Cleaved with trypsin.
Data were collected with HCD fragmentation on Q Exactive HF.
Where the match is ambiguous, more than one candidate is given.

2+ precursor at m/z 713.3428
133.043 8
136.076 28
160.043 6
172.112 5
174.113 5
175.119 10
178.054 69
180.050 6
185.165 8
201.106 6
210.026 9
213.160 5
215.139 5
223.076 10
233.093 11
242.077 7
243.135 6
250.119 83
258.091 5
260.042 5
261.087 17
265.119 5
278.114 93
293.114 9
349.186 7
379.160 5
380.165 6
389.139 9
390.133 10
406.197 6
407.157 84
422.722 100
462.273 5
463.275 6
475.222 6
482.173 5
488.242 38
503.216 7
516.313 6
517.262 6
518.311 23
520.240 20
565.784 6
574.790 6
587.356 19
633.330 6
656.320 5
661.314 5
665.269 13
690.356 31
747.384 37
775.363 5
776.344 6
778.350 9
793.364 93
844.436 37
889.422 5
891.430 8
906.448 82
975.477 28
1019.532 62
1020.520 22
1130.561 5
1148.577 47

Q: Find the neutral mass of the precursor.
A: M = (m/z − 1.00728) × 2 = 1424.671 Da.

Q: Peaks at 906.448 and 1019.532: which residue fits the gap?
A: Delta = 113.084; match: leucine or isoleucine (L/I) (residue mass 113.084).

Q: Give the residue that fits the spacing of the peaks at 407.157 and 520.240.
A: A gap of 113.083 fits leucine or isoleucine (L/I), residue mass 113.084.

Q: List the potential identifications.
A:
1) NYELLCGDNTRK (prob. 99%)

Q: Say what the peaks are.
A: [(136.076, "immonium Y"), (215.139, "int EL-CO"), (243.135, "int EL"), (250.119, "a2"), (261.087, "b2-NH3"), (265.119, "int YE-CO"), (278.114, "b2"), (293.114, "int YE"), (379.160, "a3"), (390.133, "b3-NH3"), (406.197, "int YEL"), (407.157, "b3"), (503.216, "b4-NH3"), (518.311, "y4"), (520.240, "b4"), (565.784, "y10-H2O^2"), (574.790, "y10^2"), (633.330, "b5"), (656.320, "y11^2"), (690.356, "y6"), (775.363, "y7-H2O"), (793.364, "b7"), (889.422, "y8-NH3"), (906.448, "y8"), (1019.532, "y9"), (1130.561, "y10-H2O"), (1148.577, "y10")]

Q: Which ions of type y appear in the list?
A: y4, y6, y8, y9, y10 and y11.

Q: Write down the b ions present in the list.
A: b2, b3, b4, b5 and b7.

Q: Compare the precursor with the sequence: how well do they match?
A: Calculated m/z: 713.3432; error: -0.5 ppm.

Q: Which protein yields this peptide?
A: Serotransferrin (TF, Q29443, Bos taurus), residues 245 to 256.